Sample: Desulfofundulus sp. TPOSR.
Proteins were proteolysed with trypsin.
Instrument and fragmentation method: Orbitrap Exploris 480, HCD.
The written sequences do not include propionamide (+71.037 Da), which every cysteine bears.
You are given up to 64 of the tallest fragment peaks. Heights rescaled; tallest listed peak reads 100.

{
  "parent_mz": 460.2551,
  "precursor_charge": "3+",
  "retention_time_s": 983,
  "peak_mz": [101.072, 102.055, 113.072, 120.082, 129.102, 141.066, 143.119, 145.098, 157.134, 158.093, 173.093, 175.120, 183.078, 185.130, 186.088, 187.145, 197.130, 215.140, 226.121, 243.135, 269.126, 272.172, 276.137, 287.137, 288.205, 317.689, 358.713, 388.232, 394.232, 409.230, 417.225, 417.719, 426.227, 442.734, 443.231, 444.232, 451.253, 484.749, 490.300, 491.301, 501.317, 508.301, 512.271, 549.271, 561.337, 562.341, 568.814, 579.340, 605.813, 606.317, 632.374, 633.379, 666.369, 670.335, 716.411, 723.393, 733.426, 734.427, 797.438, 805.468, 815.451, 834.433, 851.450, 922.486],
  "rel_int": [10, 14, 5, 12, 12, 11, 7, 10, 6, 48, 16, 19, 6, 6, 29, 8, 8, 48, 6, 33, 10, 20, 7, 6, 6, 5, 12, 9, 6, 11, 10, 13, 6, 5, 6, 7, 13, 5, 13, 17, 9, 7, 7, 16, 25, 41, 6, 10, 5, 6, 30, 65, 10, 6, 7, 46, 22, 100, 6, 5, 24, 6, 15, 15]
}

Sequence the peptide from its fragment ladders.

Precursor m/z 460.2551, charge 3+, neutral mass 1377.743 Da.

y series | from C-terminus | start H2O + H+ (19.018):
y1 175.120: +156.102 = R
y2 272.172: +97.052 = P
y3 409.230: +137.058 = H
y4 508.301: +99.071 = V
y5 579.340: +71.039 = A
y6 666.369: +87.029 = S
y7 723.393: +57.024 = G
y8 851.450: +128.057 = Q
y9 922.486: +71.036 = A
Intact peptide (MH+) less the final y ion: 456.26 = a stretch of undetermined residues

These singly charged ions give only part of the sequence: (456.26 Da)AQGSAVHPR.

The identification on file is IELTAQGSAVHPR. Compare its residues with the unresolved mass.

456.26: IELT, 456.258 by calculation
The whole peptide comes to 1377.736 Da, against 1377.743 measured.

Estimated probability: 99%
Fragment ions: 101.072 [imm(Q)]; 102.055 [imm(E)]; 158.093 [y1-17]; 175.120 [y1]; 215.140 [a2]; 243.135 [b2]; 272.172 [y2]; 409.230 [y3]; 417.225 [y8-18^2]; 417.719 [y8-17^2]; 426.227 [y8^2]; 508.301 [y4]; 512.271 [y10^2]; 568.814 [y11^2]; 579.340 [y5]; 666.369 [y6]; 723.393 [y7]; 834.433 [y8-17]; 851.450 [y8]; 922.486 [y9]